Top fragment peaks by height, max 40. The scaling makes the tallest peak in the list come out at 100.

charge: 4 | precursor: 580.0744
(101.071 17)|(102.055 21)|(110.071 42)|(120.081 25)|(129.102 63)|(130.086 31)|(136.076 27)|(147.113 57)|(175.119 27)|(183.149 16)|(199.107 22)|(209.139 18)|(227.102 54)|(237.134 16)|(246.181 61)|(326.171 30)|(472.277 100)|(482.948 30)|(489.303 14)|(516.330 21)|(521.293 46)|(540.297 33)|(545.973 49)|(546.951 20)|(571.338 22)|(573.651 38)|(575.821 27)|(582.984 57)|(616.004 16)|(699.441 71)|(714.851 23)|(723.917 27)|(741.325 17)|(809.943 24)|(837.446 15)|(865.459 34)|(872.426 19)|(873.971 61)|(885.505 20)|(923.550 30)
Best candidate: QRRPLRPQVVTDDGQVPEVK
Confidence: 90%
Modifications: none
Monoisotopic mass: 2316.2662 Da
Mass error: +1.0 ppm
Protein's organism: Mus musculus
Residues the ladder does not order: Q1-D12, P17-E18
Fragment assignments:
| m/z | ion |
|---|---|
| 147.113 | y1 |
| 246.181 | y2 |
| 472.277 | y4 |
| 723.917 | b12(2+) |
| 482.948 | b12(3+) |
| 521.293 | b13(3+) |
| 809.943 | b14(2+) |
| 540.297 | b14(3+) |
| 873.971 | b15(2+) |
| 582.984 | b15(3+) |
| 616.004 | b16(3+) |
| 129.102 | y1-H2O |
| 130.086 | y1-NH3 |
| 865.459 | b15-NH3(2+) |
| 101.071 | a1 |
| 575.821 | prec-NH3(4+) |
| 199.107 | int. PE-CO |
| 227.102 | int. PE |
| 326.171 | int. VPE |
| 102.055 | immonium E |

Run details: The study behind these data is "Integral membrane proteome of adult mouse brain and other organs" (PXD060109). The analysed material came from Mus musculus. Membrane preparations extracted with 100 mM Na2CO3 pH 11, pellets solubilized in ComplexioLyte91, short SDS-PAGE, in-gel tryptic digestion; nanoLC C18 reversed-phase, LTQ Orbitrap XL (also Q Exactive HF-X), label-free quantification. Sample details: genotype: wild type; material: kidney; extract: integral membrane fraction (carbonate-extracted); time: adult. The peptides result from digestion with trypsin.